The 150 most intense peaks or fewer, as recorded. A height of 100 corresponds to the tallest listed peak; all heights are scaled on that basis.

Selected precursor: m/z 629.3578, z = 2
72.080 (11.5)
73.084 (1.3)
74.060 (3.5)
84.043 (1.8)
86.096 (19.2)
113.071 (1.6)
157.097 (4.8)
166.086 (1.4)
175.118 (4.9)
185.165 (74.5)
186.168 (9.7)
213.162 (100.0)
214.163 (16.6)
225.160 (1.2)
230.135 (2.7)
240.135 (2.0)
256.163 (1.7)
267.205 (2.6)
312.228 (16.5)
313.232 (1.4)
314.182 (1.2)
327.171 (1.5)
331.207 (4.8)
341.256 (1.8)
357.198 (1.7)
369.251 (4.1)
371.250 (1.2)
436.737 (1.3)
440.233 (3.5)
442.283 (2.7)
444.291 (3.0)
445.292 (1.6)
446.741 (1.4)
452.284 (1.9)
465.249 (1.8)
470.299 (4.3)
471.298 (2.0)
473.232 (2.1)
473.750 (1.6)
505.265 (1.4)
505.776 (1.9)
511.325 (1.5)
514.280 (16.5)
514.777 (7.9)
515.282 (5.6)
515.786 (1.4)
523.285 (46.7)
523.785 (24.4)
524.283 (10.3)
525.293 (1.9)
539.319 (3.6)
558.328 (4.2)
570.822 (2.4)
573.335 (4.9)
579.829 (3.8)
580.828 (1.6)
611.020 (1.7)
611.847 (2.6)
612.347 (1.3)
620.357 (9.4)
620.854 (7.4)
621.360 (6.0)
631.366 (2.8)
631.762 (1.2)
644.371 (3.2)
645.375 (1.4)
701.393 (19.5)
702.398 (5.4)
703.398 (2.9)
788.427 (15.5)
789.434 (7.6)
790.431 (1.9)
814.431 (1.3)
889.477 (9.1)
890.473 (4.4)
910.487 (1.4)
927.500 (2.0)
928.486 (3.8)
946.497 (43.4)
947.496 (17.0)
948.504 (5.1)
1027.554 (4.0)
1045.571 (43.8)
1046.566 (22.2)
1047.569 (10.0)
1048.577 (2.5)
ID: VIVGTSGAELGVR (very high)
Calculated mass: 1256.7089 Da
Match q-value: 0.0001
Precursor neutral mass: 1256.701 Da
Identified fragments: {"72.080": "V immonium", "73.084": "V immonium isotope", "74.060": "T immonium", "84.043": "E-H2O immonium", "86.096": "L/I immonium", "157.097": "VG internal", "175.118": "y1", "185.165": "a2", "186.168": "a2 isotope", "213.162": "b2", "214.163": "b2 isotope", "312.228": "b3", "313.232": "b3 isotope", "314.182": "y3-NH3", "331.207": "y3", "341.256": "a4", "369.251": "b4", "444.291": "y4", "445.292": "y4 isotope", "452.284": "b5-H2O", "470.299": "b5", "471.298": "b5 isotope", "473.750": "y10++", "514.280": "y11-H2O++", "514.777": "y11-H2O++ isotope", "515.282": "y11-H2O++ 2nd isotope", "515.786": "y11-H2O++ 3rd isotope", "523.285": "y11++", "523.785": "y11++ isotope", "524.283": "y11++ 2nd isotope", "539.319": "b6-H2O", "570.822": "y12-H2O++", "573.335": "y5", "579.829": "y12++", "620.357": "prec-H2O++", "620.854": "prec-H2O++ isotope", "621.360": "prec-H2O++ 2nd isotope", "644.371": "y6", "645.375": "y6 isotope", "701.393": "y7", "702.398": "y7 isotope", "703.398": "y7 2nd isotope", "788.427": "y8", "789.434": "y8 isotope", "790.431": "y8 2nd isotope", "814.431": "b9", "889.477": "y9", "890.473": "y9 isotope", "927.500": "b10", "928.486": "y10-H2O", "946.497": "y10", "947.496": "y10 isotope", "948.504": "y10 2nd isotope", "1027.554": "y11-H2O", "1045.571": "y11", "1046.566": "y11 isotope", "1047.569": "y11 2nd isotope", "1048.577": "y11 3rd isotope"}

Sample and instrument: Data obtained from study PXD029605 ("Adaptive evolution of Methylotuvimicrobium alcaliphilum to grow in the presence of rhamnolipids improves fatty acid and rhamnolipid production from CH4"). The sample analysed here came from Methylotuvimicrobium alcaliphilum 20Z. The study asks how a Methylotuvimicrobium alcaliphilum strain adapted by laboratory evolution to tolerate rhamnolipids differs from its parent when grown on methane without rhamnolipids. The wild-type and adapted (DASS) strains were grown in triplicate in Pi medium under methane–air, and cells were harvested at 24 and 48 h for whole-proteome analysis. Proteomic results were combined with metabolite and fatty acid measurements. Conditions of this sample: material: cells; medium: Pi medium with methane. The enzyme used for digestion was trypsin. MS instrument: 6550 iFunnel Q-TOF LC/MS.